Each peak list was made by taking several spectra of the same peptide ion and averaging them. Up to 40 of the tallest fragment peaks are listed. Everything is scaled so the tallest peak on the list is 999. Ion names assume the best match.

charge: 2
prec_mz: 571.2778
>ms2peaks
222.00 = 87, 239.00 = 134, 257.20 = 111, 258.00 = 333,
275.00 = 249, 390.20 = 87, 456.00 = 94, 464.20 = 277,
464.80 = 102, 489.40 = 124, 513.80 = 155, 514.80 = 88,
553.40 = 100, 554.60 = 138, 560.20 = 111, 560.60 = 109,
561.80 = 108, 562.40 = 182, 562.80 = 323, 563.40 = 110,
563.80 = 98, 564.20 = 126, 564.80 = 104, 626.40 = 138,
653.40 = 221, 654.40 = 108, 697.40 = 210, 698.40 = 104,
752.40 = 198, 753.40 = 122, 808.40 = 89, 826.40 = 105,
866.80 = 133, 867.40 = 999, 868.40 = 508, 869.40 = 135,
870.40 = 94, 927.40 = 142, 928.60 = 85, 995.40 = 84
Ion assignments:
  257.20 y(2)-H2O
  275.00 y(2)
  390.20 y(3)
  464.20 y(8)++
  489.40 y(4)
  513.80 y(9)++
  562.40 parent-H2O++
  626.40 y(5)
  653.40 b(6)
  654.40 b(6) isotope
  697.40 y(6)
  698.40 y(6) isotope
  752.40 b(7)
  753.40 b(7) isotope
  808.40 y(7)-H2O
  826.40 y(7)
  867.40 b(8)
  868.40 b(8) isotope
  927.40 y(8)
  928.60 y(8) isotope
  995.40 b(9)
Shortlist:
* DVTEAHVDQK	99%
Backbone bonds with an ion: 9 of 9
Protein match: Glutamine amidotransferase-like class 1 domain-containing protein 3, mitochondrial (gatd3, F1QCN0)

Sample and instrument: Species sampled: Danio rerio. The method of fragmentation was CID. Fragment masses are of low resolution, good to about 0.5 m/z.